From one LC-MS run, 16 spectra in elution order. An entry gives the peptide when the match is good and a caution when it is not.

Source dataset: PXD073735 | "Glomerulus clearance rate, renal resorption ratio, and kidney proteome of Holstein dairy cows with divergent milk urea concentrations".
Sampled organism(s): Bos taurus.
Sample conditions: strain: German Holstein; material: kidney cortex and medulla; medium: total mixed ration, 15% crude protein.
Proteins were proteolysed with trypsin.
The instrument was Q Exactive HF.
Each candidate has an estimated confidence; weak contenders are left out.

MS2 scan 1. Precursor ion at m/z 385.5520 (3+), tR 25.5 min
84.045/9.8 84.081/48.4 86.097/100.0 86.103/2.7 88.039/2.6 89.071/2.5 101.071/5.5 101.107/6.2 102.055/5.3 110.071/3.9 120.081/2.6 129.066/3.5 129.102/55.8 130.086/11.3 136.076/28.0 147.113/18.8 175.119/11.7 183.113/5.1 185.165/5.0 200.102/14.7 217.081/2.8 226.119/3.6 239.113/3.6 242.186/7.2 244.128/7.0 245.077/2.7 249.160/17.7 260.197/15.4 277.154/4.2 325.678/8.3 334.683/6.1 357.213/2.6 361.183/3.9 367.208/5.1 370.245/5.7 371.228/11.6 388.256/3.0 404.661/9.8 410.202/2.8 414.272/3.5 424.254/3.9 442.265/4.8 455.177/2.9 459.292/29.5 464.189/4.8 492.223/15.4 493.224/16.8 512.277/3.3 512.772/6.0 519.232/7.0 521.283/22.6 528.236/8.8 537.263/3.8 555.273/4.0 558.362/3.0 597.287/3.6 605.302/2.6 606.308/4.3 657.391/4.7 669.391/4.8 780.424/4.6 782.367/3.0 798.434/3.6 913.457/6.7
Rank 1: LKDEE[Dehydrated]VAQLK (0.65); or LKDE[Dehydrated]EVAQLK (0.20)
Fragment annotation (top candidate): imm(L/I) at 86.097, y1-H2O at 129.102, imm(K-NH3) at 84.081, y4 at 459.292, y9(2+) at 521.283, y1 at 147.113, y2 at 260.197, AQ internal at 200.102, y3-NH3 at 371.228, y1-NH3 at 130.086, imm(E-H2O) at 84.045, b2 at 242.186, KD internal at 244.128, y8 at 913.457, imm(K) at 101.107, y9-NH3(2+) at 512.772, y3-H2O at 370.245, imm(Q) at 101.071, imm(E) at 102.055, y6 at 669.391, y4-NH3 at 442.265, y7-H2O at 780.424, b5 at 597.287, y7 at 798.434, y9-H2O(2+) at 512.277, y3 at 388.256, y5 at 558.362, DEE[Dehydrated]V internal at 455.177, E[Dehydrated]VAQ internal at 410.202, DE-CO internal at 217.081, DE internal at 245.077, imm(D) at 88.039, b3 at 357.213

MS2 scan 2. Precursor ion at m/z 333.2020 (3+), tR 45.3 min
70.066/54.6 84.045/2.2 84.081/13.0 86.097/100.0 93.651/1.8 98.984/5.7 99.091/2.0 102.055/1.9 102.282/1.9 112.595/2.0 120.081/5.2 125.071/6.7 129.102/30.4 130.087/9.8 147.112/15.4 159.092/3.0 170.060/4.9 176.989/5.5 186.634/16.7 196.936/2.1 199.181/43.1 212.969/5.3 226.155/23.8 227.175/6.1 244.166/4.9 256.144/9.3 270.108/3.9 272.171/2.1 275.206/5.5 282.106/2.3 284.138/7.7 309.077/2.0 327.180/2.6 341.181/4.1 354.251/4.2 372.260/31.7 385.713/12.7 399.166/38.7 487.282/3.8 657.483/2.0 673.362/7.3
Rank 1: LLPWDPKK at M+1 (0.99)
Calculated mass: 995.5804 Da | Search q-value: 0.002 | From protein: Maleylacetoacetate isomerase (GSTZ1, A0AAA9TXU3)
Fragment annotation: imm(L/I) at 86.097, imm(P) at 70.066, a2 at 199.181, PWD internal at 399.166, y3 at 372.260, y1-H2O at 129.102, PK internal at 226.155, y3(2+) at 186.634, y1 at 147.112, imm(K-NH3) at 84.081, y6(2+) at 385.713, y1-NH3 at 130.087, PW-CO internal at 256.144, PW internal at 284.138, y5 at 673.362, b2 at 227.175, y2 at 275.206, y3-H2O at 354.251, DPK internal at 341.181, y4 at 487.282, imm(W) at 159.092

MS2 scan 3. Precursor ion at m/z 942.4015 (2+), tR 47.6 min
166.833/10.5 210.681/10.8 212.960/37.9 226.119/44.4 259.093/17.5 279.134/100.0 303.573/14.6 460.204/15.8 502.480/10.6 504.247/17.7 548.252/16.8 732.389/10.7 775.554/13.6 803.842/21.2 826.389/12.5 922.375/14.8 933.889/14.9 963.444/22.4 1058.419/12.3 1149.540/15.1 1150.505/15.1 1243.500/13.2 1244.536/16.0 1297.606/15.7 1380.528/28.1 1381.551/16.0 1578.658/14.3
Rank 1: EAEEEFWHGQHPQPY (0.90)
Calculated mass: 1882.7911 Da | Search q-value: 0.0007 | From protein: NADH dehydrogenase [ubiquinone] 1 beta subcomplex subunit 9 (NDUFB9, Q02369)
Fragment annotation: y2 at 279.134, y8 at 963.444, y4 at 504.247, HGQH internal at 460.204, y9 at 1149.540, precursor-NH3(2+) at 933.889, b10 at 1243.500, y7 at 826.389, b8 at 1058.419

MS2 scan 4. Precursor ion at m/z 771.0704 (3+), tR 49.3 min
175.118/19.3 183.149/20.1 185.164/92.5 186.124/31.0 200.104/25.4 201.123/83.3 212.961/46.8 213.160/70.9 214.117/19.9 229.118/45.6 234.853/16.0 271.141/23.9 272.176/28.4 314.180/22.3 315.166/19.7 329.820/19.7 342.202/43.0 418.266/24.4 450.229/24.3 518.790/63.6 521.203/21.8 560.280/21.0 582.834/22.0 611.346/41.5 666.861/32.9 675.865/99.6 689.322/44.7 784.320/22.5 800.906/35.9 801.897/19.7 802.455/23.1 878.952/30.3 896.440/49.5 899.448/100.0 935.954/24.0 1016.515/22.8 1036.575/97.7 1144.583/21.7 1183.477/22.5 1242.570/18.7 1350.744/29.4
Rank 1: IVEVNGVC[Trioxidation]VEGKPHGEVVSAIK (0.85)
Calculated mass: 2310.1889 Da | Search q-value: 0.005
Fragment annotation: y13(2+) at 675.865, y10 at 1036.575, a2 at 185.164, y4-NH3(2+) at 201.123, b2 at 213.160, y10(2+) at 518.790, VE internal at 229.118, b3 at 342.202, y12(2+) at 611.346, y15(2+) at 800.906, y13-H2O(2+) at 666.861, GK internal at 186.124, y17(2+) at 878.952, y13 at 1350.744, y4 at 418.266, y18(2+) at 935.954, VNG internal at 271.141, y8 at 802.455, y11(2+) at 582.834, VN internal at 214.117, EGK internal at 315.166

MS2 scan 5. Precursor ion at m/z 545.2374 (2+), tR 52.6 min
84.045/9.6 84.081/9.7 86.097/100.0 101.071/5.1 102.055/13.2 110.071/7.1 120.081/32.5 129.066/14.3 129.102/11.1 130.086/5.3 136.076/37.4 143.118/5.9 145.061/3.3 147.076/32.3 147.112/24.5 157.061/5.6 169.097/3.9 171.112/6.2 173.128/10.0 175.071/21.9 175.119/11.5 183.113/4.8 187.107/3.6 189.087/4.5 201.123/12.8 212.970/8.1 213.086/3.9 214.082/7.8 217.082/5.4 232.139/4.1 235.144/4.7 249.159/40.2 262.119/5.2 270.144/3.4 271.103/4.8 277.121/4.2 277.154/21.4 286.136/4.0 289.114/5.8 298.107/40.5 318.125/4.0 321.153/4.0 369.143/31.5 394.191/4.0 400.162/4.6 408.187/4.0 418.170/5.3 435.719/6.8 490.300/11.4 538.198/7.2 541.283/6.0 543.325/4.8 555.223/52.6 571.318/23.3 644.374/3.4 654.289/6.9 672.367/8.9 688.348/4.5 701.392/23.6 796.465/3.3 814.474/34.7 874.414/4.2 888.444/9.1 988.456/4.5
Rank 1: SSGGFVWAC[Trioxidation]K (0.90)
Calculated mass: 1088.4597 Da | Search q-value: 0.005 | From protein: Isocitrate dehydrogenase [NADP], mitochondrial (IDH2, Q04467)
Fragment annotation: y4 at 555.223, y2 at 298.107, imm(F) at 120.081, a2 at 147.076, y3 at 369.143, y1 at 147.112, b2 at 175.071, y1-H2O at 129.102, imm(K-NH3) at 84.081, b3-H2O at 214.082, y4-NH3 at 538.198, y5 at 654.289, b4 at 289.114, b2-H2O at 157.061, b5-H2O at 418.170, y1-NH3 at 130.086, GGF internal at 262.119, b4-H2O at 271.103

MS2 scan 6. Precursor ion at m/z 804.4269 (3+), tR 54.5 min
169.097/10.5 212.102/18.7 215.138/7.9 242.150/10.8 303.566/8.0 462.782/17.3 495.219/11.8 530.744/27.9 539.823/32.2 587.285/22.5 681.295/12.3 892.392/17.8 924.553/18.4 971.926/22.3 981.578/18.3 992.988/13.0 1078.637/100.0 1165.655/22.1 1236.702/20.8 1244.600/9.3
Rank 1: GSGHSSPAPNPALASPGPAQLQLVR at M+2 (0.90)
Calculated mass: 2408.2561 Da | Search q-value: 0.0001 | From protein: KN motif and ankyrin repeat domains 3 (KANK3, E1BNU3)
Fragment annotation: y10 at 1078.637, y10(2+) at 539.823, b12(2+) at 530.744, b13(2+) at 587.285, y11 at 1165.655, y12 at 1236.702, PN internal at 212.102, y8 at 924.553, y9 at 981.578, b10 at 892.392, y8(2+) at 462.782, b8 at 681.295, b11(2+) at 495.219, QL internal at 242.150, PA internal at 169.097, b14 at 1244.600

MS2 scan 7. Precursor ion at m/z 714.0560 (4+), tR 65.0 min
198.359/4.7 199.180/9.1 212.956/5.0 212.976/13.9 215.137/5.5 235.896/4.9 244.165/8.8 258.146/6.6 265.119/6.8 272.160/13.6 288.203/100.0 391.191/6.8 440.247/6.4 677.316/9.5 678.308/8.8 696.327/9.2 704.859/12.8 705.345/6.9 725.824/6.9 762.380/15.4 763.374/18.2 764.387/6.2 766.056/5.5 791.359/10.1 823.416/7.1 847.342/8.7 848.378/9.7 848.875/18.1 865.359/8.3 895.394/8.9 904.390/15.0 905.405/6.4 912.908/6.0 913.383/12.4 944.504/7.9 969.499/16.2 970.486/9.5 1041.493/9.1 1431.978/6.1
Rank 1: ESKEEDFYEDLDRFEEN[Deamidated]GTQESR (0.60); or ESKEEDFYEDLDRFEENGTQESR at M+1 (0.10); or ESKEEDFYEDLDRFEENGTQ[Deamidated]ESR (0.05)
Fragment annotation (top candidate): y14(2+) at 848.875, y15-H2O(2+) at 904.390, y15(2+) at 913.383, y13(2+) at 791.359, y6 at 677.316, b7-H2O at 847.342, b7 at 865.359, y12-H2O(2+) at 725.824, y3 at 391.191

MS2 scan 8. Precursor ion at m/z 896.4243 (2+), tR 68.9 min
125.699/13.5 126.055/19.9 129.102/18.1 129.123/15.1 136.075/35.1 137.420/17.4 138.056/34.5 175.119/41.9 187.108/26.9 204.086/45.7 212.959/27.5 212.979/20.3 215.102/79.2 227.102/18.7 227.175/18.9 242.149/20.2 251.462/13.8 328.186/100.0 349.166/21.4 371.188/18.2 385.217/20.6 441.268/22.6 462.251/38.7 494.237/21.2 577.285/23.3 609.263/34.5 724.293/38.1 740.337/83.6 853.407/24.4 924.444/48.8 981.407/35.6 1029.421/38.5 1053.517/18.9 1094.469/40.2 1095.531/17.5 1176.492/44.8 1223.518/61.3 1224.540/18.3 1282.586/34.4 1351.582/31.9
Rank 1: DVILQELQEN[Deamidated]DTSMR (0.98)
Calculated mass: 1790.8356 Da | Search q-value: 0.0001 | From protein: Cytochrome b-c1 complex subunit 1, mitochondrial (UQCRC1, P31800)
Fragment annotation: b3 at 328.186, b2 at 215.102, y10 at 1223.518, y1 at 175.119, y9 at 1094.469, y6 at 724.293, y8 at 981.407, y5 at 609.263, y11 at 1351.582, a2 at 187.108, b4 at 441.268, y4 at 494.237, LQ internal at 242.149, IL internal at 227.175

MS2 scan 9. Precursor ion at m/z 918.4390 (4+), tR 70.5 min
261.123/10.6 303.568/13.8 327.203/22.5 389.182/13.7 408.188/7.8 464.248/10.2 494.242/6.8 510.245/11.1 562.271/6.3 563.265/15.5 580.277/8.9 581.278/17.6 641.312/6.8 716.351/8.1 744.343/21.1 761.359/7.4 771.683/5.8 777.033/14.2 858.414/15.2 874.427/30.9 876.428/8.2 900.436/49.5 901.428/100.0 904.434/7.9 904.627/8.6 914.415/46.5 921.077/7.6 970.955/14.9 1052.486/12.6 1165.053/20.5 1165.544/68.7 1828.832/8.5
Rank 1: NLVFSSSATVYGNPQYLPLDEAHPTGGC[Propionamide]TNPYGK at M+2 (0.55)
Fragment annotation: y11 at 1165.544, y17(2+) at 914.415, b3 at 327.203, y21(2+) at 1165.053, y18(2+) at 970.955, y21(3+) at 777.033, PQY internal at 389.182, y19(2+) at 1052.486, y4 at 464.248

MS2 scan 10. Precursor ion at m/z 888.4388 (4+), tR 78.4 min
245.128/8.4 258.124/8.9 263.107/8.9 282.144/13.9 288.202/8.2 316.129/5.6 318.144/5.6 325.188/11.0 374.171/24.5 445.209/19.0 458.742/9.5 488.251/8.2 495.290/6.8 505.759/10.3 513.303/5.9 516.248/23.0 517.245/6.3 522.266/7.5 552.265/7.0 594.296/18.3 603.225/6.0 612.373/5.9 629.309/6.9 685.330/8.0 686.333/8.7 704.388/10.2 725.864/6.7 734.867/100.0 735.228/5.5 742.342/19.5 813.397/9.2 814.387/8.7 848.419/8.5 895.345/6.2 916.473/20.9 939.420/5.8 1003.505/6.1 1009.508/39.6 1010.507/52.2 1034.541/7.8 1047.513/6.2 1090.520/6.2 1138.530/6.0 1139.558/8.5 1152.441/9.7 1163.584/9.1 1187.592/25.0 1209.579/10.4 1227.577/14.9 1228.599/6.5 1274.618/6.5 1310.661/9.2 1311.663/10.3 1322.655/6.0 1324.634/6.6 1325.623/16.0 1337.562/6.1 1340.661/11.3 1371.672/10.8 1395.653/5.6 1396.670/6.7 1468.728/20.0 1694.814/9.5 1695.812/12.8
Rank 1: QVVSVVQDEDAGLPFEAAPEPPSPSSPDSVTELR at M+1 (0.90)
Calculated mass: 3548.7159 Da | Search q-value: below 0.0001 | From protein: Protein Niban 2 (NIBAN2, A0AAA9RW37)
Fragment annotation: y14(2+) at 734.867, y11 at 1187.592, PFE internal at 374.171, PFEAA internal at 516.248, y8 at 916.473, y14 at 1468.728, PFEA internal at 445.209, y11(2+) at 594.296, b12 at 1227.577, PPS internal at 282.144, b16-H2O at 1695.812, b13 at 1340.661, y13 at 1371.672, b12-H2O at 1209.579, y6 at 704.388, y8(2+) at 458.742, y16 at 1694.814, y13(2+) at 686.333, PF internal at 245.128, y2 at 288.202, y12-NH3(2+) at 629.309, b5-H2O at 495.290, y27-H2O(2+) at 1396.670, y14-H2O(2+) at 725.864, y12 at 1274.618, y10 at 1090.520, y9 at 1003.505, b13-H2O at 1322.655, b5 at 513.303, b6 at 612.373

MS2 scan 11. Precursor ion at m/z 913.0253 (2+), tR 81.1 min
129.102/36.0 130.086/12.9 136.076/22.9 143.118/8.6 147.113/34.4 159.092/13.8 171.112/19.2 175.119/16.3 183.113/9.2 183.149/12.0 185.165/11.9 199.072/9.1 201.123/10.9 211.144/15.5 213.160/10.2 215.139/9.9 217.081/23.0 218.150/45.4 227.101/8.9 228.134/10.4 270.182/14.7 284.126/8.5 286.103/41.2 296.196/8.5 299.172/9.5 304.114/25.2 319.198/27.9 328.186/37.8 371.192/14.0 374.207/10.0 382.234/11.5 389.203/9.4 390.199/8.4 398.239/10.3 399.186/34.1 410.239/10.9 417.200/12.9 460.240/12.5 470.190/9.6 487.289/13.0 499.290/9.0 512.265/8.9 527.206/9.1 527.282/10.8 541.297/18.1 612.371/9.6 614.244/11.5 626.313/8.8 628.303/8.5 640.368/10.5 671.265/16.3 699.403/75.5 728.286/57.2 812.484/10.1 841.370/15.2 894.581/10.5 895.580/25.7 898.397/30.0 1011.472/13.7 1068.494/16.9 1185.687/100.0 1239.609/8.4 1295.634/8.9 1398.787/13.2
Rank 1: IAE[Methyl]VGGVPYLLPLVNEK (0.85)
Calculated mass: 1824.0397 Da | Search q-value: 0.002
Fragment annotation: y10 at 1185.687, y6 at 699.403, b3 at 328.186, y1-H2O at 129.102, y1 at 147.113, imm(Y) at 136.076, b6 at 541.297, AE[Methyl]VG internal at 371.192, y13 at 1398.787, PYLL internal at 487.289, y1-NH3 at 130.086, b7 at 640.368, y7 at 812.484, PYL internal at 374.207, a7 at 612.371, y3 at 390.199

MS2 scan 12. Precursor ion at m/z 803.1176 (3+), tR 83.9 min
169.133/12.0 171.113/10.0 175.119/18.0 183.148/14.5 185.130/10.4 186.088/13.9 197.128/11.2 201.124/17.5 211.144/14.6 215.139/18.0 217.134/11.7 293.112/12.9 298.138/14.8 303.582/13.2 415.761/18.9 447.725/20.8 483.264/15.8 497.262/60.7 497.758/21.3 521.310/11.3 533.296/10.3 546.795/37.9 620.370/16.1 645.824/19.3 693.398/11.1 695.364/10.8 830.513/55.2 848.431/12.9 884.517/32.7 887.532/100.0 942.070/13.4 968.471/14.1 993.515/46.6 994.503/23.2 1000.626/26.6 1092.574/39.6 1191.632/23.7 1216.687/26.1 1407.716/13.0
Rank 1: VPFIHVGN[Deamidated]QVVSELGPIVQFVK (0.60); or VPFIHVGNQ[Deamidated]VVSELGPIVQFVK (0.25)
From protein: Metaxin-2 (MTX2, F6RBN9)
Fragment annotation (top candidate): y8 at 887.532, b9(2+) at 497.262, y7 at 830.513, b9 at 993.515, b10 at 1092.574, b10(2+) at 546.795, y9 at 1000.626, y11 at 1216.687, b11 at 1191.632, y7(2+) at 415.761, y5 at 620.370, PI internal at 211.144, PI-CO internal at 183.148, b13 at 1407.716, b8-NH3 at 848.431, a2 at 169.133, y4 at 521.310, b2 at 197.128, b6 at 693.398, b13-H2O(2+) at 695.364, LG internal at 171.113

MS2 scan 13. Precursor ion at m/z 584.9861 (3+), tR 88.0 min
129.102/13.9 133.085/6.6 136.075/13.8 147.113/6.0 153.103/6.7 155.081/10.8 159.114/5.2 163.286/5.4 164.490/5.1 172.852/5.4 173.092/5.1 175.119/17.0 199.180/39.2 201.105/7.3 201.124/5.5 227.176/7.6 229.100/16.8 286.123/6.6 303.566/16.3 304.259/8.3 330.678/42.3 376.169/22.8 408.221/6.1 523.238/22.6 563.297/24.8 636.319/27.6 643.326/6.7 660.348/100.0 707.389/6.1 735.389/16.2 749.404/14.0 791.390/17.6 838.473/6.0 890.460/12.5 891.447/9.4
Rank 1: ILPMFFIVMPGMISR at M+1 (0.99)
Calculated mass: 1750.9336 Da | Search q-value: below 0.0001 | From protein: Sodium/mannose cotransporter SLC5A10 (SLC5A9, A0A3Q1M130)
Fragment annotation: y6 at 660.348, y6(2+) at 330.678, a2 at 199.180, PMFFI internal at 636.319, y5 at 563.297, PMF internal at 376.169, PMFF internal at 523.238, y7 at 791.390, y1 at 175.119, PM internal at 229.100, PMFFIV internal at 735.389, b6 at 749.404, y8 at 890.460, PG internal at 155.081, b2 at 227.176, PM-CO internal at 201.105, y6-NH3 at 643.326, MPG internal at 286.123, IS internal at 201.124

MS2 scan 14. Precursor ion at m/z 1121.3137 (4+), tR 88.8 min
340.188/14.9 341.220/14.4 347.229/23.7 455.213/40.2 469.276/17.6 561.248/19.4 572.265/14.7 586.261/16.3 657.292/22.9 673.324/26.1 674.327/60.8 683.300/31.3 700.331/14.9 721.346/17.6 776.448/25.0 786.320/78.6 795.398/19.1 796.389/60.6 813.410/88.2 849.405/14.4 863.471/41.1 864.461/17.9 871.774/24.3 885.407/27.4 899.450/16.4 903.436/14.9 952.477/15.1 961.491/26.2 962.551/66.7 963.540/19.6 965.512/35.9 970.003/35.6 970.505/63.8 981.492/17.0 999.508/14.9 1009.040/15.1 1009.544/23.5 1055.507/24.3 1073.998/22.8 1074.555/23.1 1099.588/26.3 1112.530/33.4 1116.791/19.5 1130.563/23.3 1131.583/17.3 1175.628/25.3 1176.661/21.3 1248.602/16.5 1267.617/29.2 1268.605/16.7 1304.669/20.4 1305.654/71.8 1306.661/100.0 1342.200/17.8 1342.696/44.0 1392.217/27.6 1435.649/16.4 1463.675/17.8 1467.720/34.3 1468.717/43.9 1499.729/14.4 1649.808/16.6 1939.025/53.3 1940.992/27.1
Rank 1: QLESNQIPELDMAEVVAPFMANIPFLLYPQDGSHSKPQPK at M+3 (0.70); or QLESNQIPELDMAEVVAPFMAN[Deamidated]IPFLLYPQDGSHSKPQPK at M+2 (0.20)
From protein: Prosaposin (PSAP, P26779)
Fragment annotation (top candidate): y23(2+) at 1306.661, b7 at 813.410, y12 at 1305.654, y17(2+) 13C at 970.505, b7-NH3 at 796.389, y17 at 1939.025, y24(2+) 13C at 1342.696, y13 at 1468.717, PELD internal at 455.213, y9 at 965.512, y17(2+) at 970.003, b6-NH3 at 683.300, b11 at 1267.617, y17-NH3(2+) at 961.491, y19-H2O(2+) at 1074.555, PELDMA internal at 657.292, PFMAN internal at 561.248, b7-H2O at 795.398, y24(2+) at 1342.200, y4 at 469.276, IPE internal at 340.188, b6 at 700.331, b5 at 572.265

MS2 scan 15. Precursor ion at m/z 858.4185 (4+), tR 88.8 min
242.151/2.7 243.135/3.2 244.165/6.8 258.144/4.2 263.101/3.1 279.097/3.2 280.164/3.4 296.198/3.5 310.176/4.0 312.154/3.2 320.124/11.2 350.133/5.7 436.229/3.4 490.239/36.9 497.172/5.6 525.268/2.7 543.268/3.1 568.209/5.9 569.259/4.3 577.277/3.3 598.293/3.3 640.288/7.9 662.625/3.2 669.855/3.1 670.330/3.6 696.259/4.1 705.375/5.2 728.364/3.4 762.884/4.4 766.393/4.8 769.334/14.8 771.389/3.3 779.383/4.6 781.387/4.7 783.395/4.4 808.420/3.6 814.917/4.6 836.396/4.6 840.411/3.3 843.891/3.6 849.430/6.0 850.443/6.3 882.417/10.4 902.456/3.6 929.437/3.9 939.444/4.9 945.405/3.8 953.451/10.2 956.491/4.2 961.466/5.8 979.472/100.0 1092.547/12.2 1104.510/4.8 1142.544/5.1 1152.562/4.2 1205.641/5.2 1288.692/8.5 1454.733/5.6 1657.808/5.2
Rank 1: GFDPVSTVVHELTFQAM[Oxidation]AYDLLPIENDTYK at M+1 (0.85)
Calculated mass: 3428.6486 Da | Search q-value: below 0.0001 | From protein: Syntaxin-binding protein 3 (STXBP3, A3KMZ0)
Fragment annotation: y8 at 979.472, y8(2+) at 490.239, y6 at 769.334, y9 at 1092.547, b3 at 320.124, y7 at 882.417, y5 at 640.288, y8-H2O at 961.466, AYD internal at 350.133, M[Oxidation]AYD internal at 497.172, b15 at 1657.808, y10 at 1205.641, b20-NH3(2+) at 1104.510, PIEND internal at 569.259, y2 at 310.176, b17-H2O(2+) at 929.437, b9 at 902.456, YD internal at 279.097, DPV internal at 312.154, EL internal at 243.135, FD internal at 263.101

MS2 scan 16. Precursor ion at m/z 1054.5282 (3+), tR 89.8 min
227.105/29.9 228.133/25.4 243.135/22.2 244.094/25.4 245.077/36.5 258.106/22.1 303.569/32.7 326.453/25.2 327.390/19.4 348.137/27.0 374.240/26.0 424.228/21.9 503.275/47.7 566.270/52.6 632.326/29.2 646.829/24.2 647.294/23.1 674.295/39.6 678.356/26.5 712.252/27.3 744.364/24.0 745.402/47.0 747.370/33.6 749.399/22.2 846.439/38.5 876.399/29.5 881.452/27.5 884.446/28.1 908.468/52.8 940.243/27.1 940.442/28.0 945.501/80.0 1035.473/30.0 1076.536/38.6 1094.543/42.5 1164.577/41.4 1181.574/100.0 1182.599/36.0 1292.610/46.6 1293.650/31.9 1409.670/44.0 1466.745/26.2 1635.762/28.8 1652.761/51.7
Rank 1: NIDKEFVVMFSVVDENLSWYLEENIK at M+1 (0.98)
Calculated mass: 3159.5475 Da | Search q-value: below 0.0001 | From protein: ferroxidase (CP, A0A3Q1NJB1)
Fragment annotation: y9 at 1181.574, b8 at 945.501, y7 at 908.468, y13 at 1652.761, y4 at 503.275, y6 at 745.402, b11-H2O at 1292.610, y23(2+) at 1409.670, y8 at 1094.543, b9 at 1076.536, b7 at 846.439, DE internal at 245.077, b6 at 747.370, y5 at 632.326, y13-NH3 at 1635.762, y3 at 374.240, b2 at 228.133, b11-H2O(2+) at 646.829, y4-H2O(2+) at 243.135